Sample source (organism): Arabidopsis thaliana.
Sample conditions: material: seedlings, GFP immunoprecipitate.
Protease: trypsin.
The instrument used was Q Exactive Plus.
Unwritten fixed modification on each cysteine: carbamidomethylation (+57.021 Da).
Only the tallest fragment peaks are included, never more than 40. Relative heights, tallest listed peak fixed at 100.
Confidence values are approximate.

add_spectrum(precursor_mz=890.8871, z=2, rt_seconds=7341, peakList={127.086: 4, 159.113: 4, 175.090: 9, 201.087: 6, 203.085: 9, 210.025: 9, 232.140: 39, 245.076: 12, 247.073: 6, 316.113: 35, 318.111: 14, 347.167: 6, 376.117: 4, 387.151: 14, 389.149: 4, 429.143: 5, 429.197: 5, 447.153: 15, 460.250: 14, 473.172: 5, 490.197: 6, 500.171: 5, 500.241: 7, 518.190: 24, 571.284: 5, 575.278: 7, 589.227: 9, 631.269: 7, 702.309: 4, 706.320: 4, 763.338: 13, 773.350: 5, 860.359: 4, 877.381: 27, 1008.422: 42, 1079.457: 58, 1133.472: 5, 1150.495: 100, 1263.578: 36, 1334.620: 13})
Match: AMDEAIAAMNGMDLDGR - high
Mods: none; Calculated monoisotopic mass: 1779.7590 Da; Error: +0.4 ppm; Share of listed intensity explained: 89%; Bonds covered: 14 of 16; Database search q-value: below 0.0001
Identified fragments:
232.140: y2
347.167: y3
460.250: y4
575.278: y5
706.320: y6
763.338: y7
877.381: y8
1008.422: y9
1079.457: y10
1150.495: y11
1263.578: y12
1334.620: y13
203.085: b2
318.111: b3
447.153: b4
518.190: b5
631.269: b6
702.309: b7
773.350: b8
860.359: y8-NH3
1133.472: y11-NH3
429.143: b4-H2O
175.090: a2
490.197: a5
201.087: internal EA
245.076: internal DE
247.073: internal MD
316.113: internal DEA
376.117: internal MDE
429.197: internal DEAI